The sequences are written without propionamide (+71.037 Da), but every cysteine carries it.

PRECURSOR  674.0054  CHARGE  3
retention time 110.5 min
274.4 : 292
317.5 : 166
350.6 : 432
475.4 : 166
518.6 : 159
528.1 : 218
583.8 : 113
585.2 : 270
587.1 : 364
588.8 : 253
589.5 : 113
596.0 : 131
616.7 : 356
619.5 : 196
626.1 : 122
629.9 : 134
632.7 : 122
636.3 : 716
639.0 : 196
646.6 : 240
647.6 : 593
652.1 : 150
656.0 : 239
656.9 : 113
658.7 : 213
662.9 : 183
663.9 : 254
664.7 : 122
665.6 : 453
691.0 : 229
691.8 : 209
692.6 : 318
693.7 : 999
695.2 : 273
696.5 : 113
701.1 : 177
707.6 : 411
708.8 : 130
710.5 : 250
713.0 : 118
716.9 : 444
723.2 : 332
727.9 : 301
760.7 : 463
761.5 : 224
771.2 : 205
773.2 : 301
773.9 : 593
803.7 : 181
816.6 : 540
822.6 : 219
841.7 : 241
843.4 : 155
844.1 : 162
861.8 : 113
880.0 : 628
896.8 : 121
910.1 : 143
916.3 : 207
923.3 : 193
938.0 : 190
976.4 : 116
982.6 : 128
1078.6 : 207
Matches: {"M[+15.9949]IQAEDSQGLTEILSNVR": 0.99}
Modifications: oxidation on M1
Formula: C83H142N24O32S
Species: Eubacterium maltosivorans
Neutral mass: 2018.994 Da
Matched peaks: 816.6 = y15^2+, 773.2 = b14^2+ or b7-H2O, 658.7 = y12^2+, 475.4 = y4, 596.0 = b11^2+, 976.4 = b9

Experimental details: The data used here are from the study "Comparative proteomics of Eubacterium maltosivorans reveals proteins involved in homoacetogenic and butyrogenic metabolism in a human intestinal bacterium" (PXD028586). Sample origin: Eubacterium maltosivorans. Recorded for this sample: material: cells; time: late exponential phase. Digestion was done with trypsin. Instrument = LTQ Orbitrap; fragmentation = CID. Fragments were measured at unit resolution, so match them within 0.5 m/z.